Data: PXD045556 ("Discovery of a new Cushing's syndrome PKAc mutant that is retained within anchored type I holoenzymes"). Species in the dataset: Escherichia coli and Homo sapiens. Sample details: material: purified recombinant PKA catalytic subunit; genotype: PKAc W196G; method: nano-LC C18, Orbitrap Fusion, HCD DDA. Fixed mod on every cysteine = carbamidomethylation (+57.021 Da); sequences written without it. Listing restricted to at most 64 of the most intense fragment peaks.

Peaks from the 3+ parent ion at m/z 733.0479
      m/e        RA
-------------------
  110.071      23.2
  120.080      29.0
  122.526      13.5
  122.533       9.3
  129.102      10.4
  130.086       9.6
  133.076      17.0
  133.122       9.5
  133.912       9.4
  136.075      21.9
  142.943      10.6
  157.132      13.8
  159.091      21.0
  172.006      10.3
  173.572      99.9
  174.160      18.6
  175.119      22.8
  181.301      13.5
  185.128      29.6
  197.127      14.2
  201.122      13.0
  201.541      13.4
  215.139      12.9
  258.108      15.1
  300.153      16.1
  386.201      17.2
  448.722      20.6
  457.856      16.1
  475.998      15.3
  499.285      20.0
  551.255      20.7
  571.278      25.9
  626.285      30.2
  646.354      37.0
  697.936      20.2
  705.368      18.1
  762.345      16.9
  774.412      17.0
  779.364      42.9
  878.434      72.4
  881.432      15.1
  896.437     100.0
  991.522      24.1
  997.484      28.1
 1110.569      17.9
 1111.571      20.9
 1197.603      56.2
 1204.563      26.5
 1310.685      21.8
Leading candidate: no reliable match